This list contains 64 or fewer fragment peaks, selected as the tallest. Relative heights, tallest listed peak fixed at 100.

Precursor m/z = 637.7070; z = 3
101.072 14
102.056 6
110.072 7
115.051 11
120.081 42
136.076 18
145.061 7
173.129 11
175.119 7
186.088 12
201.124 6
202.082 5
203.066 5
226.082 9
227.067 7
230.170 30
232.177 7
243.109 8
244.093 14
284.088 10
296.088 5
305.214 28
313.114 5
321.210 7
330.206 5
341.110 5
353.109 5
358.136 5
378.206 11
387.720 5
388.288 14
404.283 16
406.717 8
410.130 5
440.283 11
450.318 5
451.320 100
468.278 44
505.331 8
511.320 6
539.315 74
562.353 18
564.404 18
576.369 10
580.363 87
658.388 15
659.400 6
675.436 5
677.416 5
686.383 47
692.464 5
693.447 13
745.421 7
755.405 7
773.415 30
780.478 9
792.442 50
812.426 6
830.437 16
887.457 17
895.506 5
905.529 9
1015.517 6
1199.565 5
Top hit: [TMTpro]-VTATDINEAQLK[TMTpro], 99%
Modified residues: a TMTpro tag on the N-terminus and a TMTpro tag on K12; Chemical formula: C71[13C]14H145N17[15N]4O27; Error: +1.1 ppm; Share of listed intensity explained: 29%; Bond coverage: 9 of 11; Order not shown by the fragments: N7-A9
Interpreted peaks: 101.072 = immonium Q, 102.056 = immonium E, 305.214 = intact tag, 404.283 = b1, 451.320 = y1, 505.331 = b2, 564.404 = y2, 576.369 = b3, 659.400 = b4-H2O, 675.436 = y3-NH3, 677.416 = b4, 692.464 = y3, 745.421 = y11-H2O^2, 792.442 = b5, 905.529 = b6
Further peaks fit a co-eluting peptide: [TMTpro]-YAFSGGQDSIEK[TMTpro] [z=3] - 539.315 = b2, 580.363 = y2, 686.383 = b3, 693.447 = y3, 773.415 = b4, 780.478 = y4, 830.437 = b5, 887.457 = b6, 895.506 = y5, 1015.517 = b7

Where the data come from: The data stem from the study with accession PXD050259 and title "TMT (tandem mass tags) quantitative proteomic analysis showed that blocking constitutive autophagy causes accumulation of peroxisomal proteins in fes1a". The analysed material came from Arabidopsis thaliana. The sample: material: seedlings; medium: MS solid medium. Enzyme: trypsin. Instrument used: Q Exactive HF. Fragmentation used: HCD.